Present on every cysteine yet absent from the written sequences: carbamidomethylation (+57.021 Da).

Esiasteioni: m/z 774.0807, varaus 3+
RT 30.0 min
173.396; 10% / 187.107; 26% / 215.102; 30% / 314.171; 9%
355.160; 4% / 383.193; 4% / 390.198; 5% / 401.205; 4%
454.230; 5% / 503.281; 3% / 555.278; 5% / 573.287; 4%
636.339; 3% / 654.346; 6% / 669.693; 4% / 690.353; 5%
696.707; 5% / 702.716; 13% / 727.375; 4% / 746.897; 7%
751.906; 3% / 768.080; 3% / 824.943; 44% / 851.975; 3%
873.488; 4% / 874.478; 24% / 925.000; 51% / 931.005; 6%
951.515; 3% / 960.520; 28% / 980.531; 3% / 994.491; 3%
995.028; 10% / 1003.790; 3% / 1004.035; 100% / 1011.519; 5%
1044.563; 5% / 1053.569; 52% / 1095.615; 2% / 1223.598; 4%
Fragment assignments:
mz,ion
390.198,y3 +KDQ
503.281,y4 +L
727.375,y6 +SH
1011.519,y9 +QGV
1223.598,y11 +PD
690.353,y12 2+ +R
746.897,y13 2+ +L
824.943,y15 2+ +VG
874.478,y16 2+ +V
925.000,y17 2+ +T
960.520,y18 2+ +A
1004.035,y19 2+ +S
669.693,y19 3+
1053.569,y20 2+ +V
702.716,y20 3+
215.102,b2 +DV
314.171,b3 +V
401.205,b4 +S
573.287,b6 +AT
994.491,y9-NH3
951.515,y18-H2O 2+
995.028,y19-H2O 2+
1044.563,y20-H2O 2+
383.193,b4-H2O
454.230,b5-H2O
555.278,b6-H2O
654.346,b7-H2O
187.107,a2
768.080,prec-H2O 3+
Top candidate: DVVSATVVGLRPDQGVSHLKDQ
Certainty: firm
PTMs: none | Chemical formula: C99H166N30O34 | Precursor mass error: +0.9 ppm | Intensity explained: 91% | From protein: Ribonuclease J 1 (rnjA, A0A0D8FVU2) | Residues: 508-529 | Species: Ferrimicrobium acidiphilum | Termini: one end was not made by the enzyme | Residues the ladder does not order: D1-V2, V8-G9, P12-D13, Q14-V16, S17-H18, K20-Q22

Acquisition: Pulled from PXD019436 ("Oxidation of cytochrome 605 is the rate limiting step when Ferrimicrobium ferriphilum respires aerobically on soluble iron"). The sample analysed here came from Ferrimicrobium acidiphilum DSM 19497. Experimental condition: run type: fraction series; strain: DSM 19497; material: cells; fraction: basic reverse phase fraction 11. Protein cleavage by trypsin. These are HCD spectra acquired on Orbitrap Fusion.